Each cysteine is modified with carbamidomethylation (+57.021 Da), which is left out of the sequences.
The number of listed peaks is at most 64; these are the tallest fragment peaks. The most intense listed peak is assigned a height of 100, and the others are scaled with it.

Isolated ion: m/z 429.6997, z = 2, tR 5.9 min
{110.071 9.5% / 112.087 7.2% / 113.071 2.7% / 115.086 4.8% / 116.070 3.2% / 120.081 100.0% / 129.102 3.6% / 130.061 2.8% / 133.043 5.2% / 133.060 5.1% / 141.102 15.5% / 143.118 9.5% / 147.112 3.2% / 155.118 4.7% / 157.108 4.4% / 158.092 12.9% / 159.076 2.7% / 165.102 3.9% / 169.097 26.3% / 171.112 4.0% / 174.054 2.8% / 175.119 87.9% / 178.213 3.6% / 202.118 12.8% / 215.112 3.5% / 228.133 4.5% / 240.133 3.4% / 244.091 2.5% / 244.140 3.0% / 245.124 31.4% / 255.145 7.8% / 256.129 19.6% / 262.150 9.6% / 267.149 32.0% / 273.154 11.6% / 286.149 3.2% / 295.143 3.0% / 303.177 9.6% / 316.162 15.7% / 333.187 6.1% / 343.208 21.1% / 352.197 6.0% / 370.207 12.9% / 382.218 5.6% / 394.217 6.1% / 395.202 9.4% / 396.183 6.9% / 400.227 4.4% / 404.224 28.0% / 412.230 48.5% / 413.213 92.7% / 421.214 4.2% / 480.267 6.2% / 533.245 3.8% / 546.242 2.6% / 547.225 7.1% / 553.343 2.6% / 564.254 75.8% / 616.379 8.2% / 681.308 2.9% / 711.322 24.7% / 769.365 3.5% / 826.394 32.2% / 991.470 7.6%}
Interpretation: FFCTAGR
Confidence: firm, 99%
PTMs: only the fixed ones
Calculated mass: 857.3854 Da
Precursor error: -0.7 ppm
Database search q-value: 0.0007
Neutral mass: 857.385 Da
Stretches of unproven order: A5-G6
Assigned peaks: immonium R-NH3 112.09, immonium F 120.08, immonium C(cam) 133.04, y1-H2O 157.11, y1-NH3 158.09, y1 175.12, y2-NH3 215.11, a2 267.15, y3-NH3 286.15, b2 295.14, y3 303.18, y4 404.22, y5-H2O 546.24, y5-NH3 547.23, y5 564.25, y6 711.32

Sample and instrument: enzyme=trypsin. Spectra were acquired on Orbitrap Fusion Lumos.